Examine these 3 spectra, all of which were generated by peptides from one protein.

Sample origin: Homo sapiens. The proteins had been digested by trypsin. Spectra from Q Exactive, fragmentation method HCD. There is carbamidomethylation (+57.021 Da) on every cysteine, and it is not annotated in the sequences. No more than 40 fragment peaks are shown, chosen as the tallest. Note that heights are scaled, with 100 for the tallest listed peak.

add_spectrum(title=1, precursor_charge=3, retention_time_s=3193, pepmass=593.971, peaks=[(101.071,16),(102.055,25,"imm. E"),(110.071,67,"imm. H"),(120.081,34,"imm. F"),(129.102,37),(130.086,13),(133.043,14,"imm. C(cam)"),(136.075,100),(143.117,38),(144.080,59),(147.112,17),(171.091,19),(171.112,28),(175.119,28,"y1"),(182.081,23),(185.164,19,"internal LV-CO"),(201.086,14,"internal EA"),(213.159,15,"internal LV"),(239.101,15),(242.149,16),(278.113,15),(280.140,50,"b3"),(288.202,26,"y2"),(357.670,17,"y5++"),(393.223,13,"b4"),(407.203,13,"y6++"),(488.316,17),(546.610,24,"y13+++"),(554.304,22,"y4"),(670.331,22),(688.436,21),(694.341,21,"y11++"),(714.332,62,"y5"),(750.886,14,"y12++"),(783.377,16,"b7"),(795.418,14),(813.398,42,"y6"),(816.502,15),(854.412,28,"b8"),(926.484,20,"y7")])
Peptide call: AAHIFNEALVCHQ[Deamidated]IR
Reliability: 0.98

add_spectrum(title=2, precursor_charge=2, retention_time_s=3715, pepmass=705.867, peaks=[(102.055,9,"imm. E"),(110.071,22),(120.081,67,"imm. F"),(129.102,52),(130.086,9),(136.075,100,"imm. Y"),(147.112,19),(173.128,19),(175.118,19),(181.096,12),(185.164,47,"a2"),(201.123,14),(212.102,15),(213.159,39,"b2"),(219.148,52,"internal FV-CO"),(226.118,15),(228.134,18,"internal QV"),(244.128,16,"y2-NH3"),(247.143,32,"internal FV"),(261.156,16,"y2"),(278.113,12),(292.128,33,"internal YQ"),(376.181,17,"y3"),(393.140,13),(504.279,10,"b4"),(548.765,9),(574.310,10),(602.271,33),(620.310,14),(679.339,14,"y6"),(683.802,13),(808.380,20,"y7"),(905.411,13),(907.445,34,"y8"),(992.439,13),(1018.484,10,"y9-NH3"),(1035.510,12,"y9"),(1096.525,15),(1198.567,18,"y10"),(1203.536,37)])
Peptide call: VLYQVEGFVDKN
Reliability: 0.99

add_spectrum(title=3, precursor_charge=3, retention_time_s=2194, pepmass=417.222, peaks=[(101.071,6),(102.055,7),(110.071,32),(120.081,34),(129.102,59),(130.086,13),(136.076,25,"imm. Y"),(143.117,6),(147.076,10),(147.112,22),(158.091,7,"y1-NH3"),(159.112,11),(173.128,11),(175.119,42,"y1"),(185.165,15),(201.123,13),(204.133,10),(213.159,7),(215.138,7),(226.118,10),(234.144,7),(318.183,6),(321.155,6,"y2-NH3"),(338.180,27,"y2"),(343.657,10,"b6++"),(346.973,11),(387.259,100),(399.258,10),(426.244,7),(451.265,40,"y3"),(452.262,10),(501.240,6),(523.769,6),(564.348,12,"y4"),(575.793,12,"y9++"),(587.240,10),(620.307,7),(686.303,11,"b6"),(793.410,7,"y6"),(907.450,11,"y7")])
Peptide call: VDKNNDLLYR
Reliability: 0.99

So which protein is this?
Unconventional myosin-Ib (MYO1B, O43795).

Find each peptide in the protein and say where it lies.
VLYQVEGFVDKN (519-530), VDKNNDLLYR (527-536), AAHIFNEALVCHQIR (603-617).

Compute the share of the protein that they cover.
33 out of 1136 residues (3%).